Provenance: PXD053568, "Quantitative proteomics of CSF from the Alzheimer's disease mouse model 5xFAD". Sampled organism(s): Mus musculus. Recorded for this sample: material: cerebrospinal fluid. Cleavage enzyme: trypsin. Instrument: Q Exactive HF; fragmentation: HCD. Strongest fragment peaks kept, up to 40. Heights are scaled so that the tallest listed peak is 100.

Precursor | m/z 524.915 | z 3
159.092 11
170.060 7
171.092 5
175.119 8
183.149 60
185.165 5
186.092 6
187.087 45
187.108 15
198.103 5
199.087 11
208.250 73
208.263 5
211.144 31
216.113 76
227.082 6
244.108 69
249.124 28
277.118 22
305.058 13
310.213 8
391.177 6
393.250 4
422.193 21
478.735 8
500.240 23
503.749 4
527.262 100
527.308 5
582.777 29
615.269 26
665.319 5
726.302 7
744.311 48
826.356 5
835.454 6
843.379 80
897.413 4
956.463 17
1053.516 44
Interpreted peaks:
175.119: y_1
500.240: y_3
615.269: y_4
744.311: y_5
843.379: y_6
422.193: y_6^2
956.463: y_7
478.735: y_7^2
1053.516: y_8
527.262: y_8^2
665.319: y_10^2
244.108: b_2
391.177: b_3
726.302: y_5-H2O
826.356: y_6-NH3
582.777: y_9-H2O^2
216.113: a_2
183.149: internal PI-CO
211.144: internal PI
249.124: internal FE-CO
277.118: internal FE
310.213: internal PIV
159.092: imm(W)
Plausible peptides:
  GWFEPIVEDMH(+57.02)R - 50%
  GWFEPIVEDM(+57.02)HR - 25%
The fragments leave the site open.